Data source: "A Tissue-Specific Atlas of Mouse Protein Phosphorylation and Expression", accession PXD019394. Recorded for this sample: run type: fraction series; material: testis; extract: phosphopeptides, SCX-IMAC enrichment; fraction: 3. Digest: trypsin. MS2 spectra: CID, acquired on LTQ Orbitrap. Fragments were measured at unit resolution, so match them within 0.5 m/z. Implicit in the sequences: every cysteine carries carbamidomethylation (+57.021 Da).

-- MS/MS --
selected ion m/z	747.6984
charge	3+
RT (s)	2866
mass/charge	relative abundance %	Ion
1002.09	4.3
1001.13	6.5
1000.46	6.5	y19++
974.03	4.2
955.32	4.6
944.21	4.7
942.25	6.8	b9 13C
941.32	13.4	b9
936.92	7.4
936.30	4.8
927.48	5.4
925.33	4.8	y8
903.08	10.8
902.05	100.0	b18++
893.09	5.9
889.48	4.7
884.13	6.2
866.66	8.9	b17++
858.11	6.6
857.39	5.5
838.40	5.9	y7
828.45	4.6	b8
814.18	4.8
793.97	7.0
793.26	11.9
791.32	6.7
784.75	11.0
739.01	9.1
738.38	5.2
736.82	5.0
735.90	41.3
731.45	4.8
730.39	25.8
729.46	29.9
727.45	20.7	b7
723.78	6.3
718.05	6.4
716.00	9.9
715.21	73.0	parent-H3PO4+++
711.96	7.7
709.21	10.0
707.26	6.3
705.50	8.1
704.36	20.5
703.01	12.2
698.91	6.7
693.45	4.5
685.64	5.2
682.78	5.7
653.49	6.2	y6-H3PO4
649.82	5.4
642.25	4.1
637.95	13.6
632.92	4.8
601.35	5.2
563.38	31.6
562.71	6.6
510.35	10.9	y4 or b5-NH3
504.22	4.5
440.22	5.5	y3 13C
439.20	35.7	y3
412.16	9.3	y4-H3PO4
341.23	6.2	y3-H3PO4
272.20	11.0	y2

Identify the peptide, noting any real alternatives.
LQLDGSLTLNSSSSSLQAS(ph)PR
Match confidence: 0.90

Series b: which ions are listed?
b7, b8, b9, b17 and b18.

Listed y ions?
y2, y3, y7, y8 and y19.

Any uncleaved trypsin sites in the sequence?
It has none.

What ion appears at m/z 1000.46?
That peak, m/z 1000.46, is y19++: the last 19 residues (LDGSLTLNSSSSSLQASPR), charge 2+.